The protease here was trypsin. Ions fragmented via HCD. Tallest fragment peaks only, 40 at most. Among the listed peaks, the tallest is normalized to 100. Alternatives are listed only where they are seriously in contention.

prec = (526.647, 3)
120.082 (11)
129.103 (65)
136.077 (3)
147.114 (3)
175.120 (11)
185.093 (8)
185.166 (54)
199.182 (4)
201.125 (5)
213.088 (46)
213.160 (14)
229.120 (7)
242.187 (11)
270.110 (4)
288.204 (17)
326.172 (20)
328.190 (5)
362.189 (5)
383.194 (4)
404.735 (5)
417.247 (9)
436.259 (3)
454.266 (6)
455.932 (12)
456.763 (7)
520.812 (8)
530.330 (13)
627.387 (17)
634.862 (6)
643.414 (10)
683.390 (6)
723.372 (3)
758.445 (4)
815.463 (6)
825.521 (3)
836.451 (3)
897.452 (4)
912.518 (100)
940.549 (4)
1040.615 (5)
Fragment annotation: y1 +R (175.120), y2 +L (288.204), y3 +E (417.247), y4 +I (530.330), y5 +I (643.414), y6 +D (758.445), y7 +G (815.463), y8 +P (912.518), y8++ (456.763), y9 +K (1040.615), y9++ (520.812), y11++ +DL (634.862), y12++ +P (683.390), y12+++ (455.932), b2 +VL (213.160), a2 (185.166), PD-CO internal (185.093), DL-CO internal (201.125), PD internal (213.088), DL internal (229.120), LK internal (242.187), PGD internal (270.110), LPD internal (326.172), PGDI internal (383.194), PDLK internal (454.266)
Candidate: VLPDLKPGDIIELR - secure, 99%
PTMs: none
Elemental formula: C72H124N18O21
Calculated mass: 1576.9188 Da
Cleavages seen: 11 of 13
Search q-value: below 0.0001
Measured neutral mass: 1576.919 Da